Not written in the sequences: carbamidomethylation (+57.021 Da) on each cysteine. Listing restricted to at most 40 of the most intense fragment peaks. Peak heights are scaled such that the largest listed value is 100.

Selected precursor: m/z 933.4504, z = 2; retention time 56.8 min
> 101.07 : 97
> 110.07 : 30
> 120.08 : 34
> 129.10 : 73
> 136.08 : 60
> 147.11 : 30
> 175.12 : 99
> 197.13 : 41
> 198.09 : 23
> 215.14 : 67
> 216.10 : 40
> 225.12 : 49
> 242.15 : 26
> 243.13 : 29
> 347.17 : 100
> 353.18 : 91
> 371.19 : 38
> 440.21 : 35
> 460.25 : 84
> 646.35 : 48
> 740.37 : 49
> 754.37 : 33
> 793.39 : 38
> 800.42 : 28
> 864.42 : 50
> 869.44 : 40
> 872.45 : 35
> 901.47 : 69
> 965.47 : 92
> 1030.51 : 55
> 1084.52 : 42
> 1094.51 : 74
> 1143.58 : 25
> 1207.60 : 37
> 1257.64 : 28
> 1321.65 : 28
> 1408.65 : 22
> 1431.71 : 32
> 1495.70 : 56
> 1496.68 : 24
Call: EIQSSNLETAM(ox)SVIGDR (secure)
Chemical formula: C75H128N22O31S | Mass error: +1.4 ppm | Share of listed intensity explained: 71% | Cleavages seen: 12 of 16 | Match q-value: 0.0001 | Source protein: Huntingtin-interacting protein K (HYPK, Q9NX55) | Measured neutral mass: 1864.886 Da
Ion assignments: y1 = 175.12; y3 = 347.17; y4 = 460.25; y6 = 646.35; y7 = 793.39; y8 = 864.42; y9 = 965.47; y10 = 1094.51; y11 = 1207.60; y12 = 1321.65; y14 = 1495.70; b2 = 243.13; b3 = 371.19; y8-CH4SO = 800.42; y10-CH4SO = 1030.51; y12-CH4SO = 1257.64; y14-CH4SO = 1431.71; b2-H2O = 225.12; b3-H2O = 353.18; b4-H2O = 440.21; b7-H2O = 754.37; a2 = 215.14; int QS-H2O = 198.09; int QS = 216.10; int IQ = 242.15; immonium Q = 101.07

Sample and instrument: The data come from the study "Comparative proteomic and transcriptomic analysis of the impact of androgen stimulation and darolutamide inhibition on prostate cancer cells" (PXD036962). Source organism: Homo sapiens. Sample details: strain: VCaP; material: prostate cancer cell line. Proteins were cut into peptides with trypsin. Run on Q Exactive Plus, fragmented with HCD.